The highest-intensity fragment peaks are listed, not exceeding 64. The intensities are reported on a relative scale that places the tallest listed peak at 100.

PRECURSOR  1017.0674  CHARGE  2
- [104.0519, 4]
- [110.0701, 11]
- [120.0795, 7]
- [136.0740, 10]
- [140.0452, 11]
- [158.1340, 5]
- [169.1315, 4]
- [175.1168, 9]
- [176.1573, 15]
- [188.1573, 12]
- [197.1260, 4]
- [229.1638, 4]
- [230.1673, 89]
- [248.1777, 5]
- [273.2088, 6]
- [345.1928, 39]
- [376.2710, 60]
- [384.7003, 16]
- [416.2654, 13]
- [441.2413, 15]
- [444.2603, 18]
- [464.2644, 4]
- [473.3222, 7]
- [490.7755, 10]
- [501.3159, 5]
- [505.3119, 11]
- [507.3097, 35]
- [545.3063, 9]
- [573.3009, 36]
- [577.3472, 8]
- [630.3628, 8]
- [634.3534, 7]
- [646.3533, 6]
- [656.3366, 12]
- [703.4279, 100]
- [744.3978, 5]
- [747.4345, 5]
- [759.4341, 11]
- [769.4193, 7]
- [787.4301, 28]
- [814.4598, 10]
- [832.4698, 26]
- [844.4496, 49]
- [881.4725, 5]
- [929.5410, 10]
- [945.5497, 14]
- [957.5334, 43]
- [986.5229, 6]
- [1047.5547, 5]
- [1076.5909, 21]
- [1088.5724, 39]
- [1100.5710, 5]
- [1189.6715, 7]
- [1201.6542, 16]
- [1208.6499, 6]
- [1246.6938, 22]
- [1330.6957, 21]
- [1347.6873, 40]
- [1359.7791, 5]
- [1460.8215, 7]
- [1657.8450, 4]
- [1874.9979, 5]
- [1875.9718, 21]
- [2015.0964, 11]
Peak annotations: 376.27 [y1]; 507.31 [y2]; 703.43 [y4]; 832.47 [y5]; 945.55 [y6]; 1076.59 [y7]; 1189.67 [y8]; 1246.69 [y9]; 1359.78 [y10]; 1460.82 [y11]; 345.19 [b1]; 444.26 [b2]; 573.30 [b3]; 787.43 [b5]; 844.45 [b6]; 957.53 [b7]; 1088.57 [b8]; 1201.65 [b9]; 1330.70 [b10]; 1657.85 [b13]; 814.46 [y5-H2O]; 656.34 [b4-H2O]; 769.42 [b5-H2O]; 416.27 [a2]; 545.31 [a3]; 759.43 [a5]; 929.54 [a7]; 169.13 [internal PV-CO]; 197.13 [internal PV]; 104.05 [immonium M]; 230.17 [tag ion]
Hits:
1. [TMT6plex]-DVETLGLMIEPVMK[TMT6plex]: 99%
Formula: C85[13C]8H159N17[15N]2O26S2; Theoretical neutral mass: 2032.1354 Da; Error: -7.5 ppm; Intensity explained: 72%; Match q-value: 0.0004; From protein: Acylglycerol kinase, mitochondrial (NEMVEDRAFT_v1g242625, A7S3K0); Organism: Nematostella vectensis

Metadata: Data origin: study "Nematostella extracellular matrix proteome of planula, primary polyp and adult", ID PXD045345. Sample source (organism): Nematostella vectensis. Recorded for this sample: material: decellularized mesoglea (extracellular matrix). For digestion, trypsin was used. The instrument was Q Exactive.